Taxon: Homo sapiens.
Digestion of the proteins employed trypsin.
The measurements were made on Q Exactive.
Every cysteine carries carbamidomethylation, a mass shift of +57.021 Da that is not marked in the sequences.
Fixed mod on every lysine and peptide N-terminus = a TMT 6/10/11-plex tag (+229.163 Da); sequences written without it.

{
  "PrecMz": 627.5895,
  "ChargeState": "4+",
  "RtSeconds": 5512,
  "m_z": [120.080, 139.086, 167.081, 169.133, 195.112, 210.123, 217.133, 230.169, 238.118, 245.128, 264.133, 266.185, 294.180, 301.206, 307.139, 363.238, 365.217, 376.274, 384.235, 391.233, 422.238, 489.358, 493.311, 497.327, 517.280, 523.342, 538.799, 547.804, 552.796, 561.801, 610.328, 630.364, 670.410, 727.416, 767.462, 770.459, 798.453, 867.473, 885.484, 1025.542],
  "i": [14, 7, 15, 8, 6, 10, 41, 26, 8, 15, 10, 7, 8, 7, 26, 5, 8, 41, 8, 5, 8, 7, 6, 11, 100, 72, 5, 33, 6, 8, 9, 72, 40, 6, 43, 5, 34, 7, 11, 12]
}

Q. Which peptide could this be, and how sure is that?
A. ATDIPASAS[+79.9663]PPPVAGVPFFK (prob. 0.98)

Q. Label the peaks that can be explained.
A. 120.080 immonium F, 195.112 int(PP), 217.133 int(PF-CO), 230.169 intact tag, 245.128 int(PF), 294.180 int(PPV), 301.206 b1, 365.217 int(PPVA), 376.274 y1, 384.235 y4++, 391.233 int(PPPV), 422.238 int(PPVAG), 517.280 b3, 523.342 y2, 630.364 b4, 670.410 y3, 727.416 b5, 767.462 y4, 770.459 a6, 798.453 b6, 867.473 b7-H2O, 885.484 b7, 1025.542 b9-H3PO4

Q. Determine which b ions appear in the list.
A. b1, b3, b4, b5, b6 and b7.

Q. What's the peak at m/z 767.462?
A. Assignment for m/z 767.462: y4, i.e. the last 4 residues (PFFK), charge 1+.

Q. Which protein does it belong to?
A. Zinc finger protein 687 (ZNF687, Q8N1G0), residues 245 to 264.

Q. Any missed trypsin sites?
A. None were missed.